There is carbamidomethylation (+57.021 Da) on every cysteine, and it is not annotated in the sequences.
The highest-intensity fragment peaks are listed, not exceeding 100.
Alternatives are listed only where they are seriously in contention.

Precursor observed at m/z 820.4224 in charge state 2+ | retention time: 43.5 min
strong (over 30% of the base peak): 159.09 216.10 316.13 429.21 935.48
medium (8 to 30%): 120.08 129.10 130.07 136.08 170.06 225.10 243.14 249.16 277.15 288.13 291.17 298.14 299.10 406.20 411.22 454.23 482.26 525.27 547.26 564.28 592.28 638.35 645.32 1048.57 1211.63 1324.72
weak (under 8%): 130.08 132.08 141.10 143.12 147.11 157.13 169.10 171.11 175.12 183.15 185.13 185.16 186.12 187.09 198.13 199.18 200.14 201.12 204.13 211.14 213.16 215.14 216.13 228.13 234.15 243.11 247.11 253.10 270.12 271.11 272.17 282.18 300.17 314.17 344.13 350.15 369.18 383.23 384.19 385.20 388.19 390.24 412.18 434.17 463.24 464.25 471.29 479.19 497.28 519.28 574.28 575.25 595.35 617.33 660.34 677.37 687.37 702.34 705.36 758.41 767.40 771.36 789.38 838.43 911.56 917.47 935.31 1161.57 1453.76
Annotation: 129.10 = y1-H2O | 130.08 = y1-NH3 | 136.08 = Imm-Y | 141.10 = int PA-CO | 147.11 = y1 | 157.13 = int LA-CO | 159.09 = Imm-W | 169.10 = int PA | 183.15 = int IP-CO | 185.13 = int LA | 211.14 = int IP | 216.13 = y2-H2O | 234.15 = y2 | 249.16 = int LY-CO | 277.15 = int LY | 282.18 = int IPA | 288.13 = a2 | 291.17 = y3 | 298.14 = int PAE | 314.17 = int AEL | 316.13 = b2 | 388.19 = int ELY-H2O | 390.24 = int LYI | 406.20 = int ELY | 411.22 = int IPAE | 429.21 = b3 | 454.23 = y4 | 482.26 = int PAELA | 519.28 = int ELYI | 525.27 = y5 | 564.28 = a4 | 592.28 = b4 | 638.35 = y6 | 645.32 = int PAELAY | 677.37 = a5 | 705.36 = b5 | 767.40 = y7 | 838.43 = y8 | 917.47 = y9-H2O | 935.48 = y9 | 1048.57 = y10 | 1211.63 = y11 | 1324.72 = y12 | 1453.76 = y13
Call: WELYIPAELAYGSK [0.99]
Precursor error: +0.5 ppm
Intensity explained: 71%

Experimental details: The protease used was trypsin. Spectra from Q Exactive HF, fragmentation method HCD.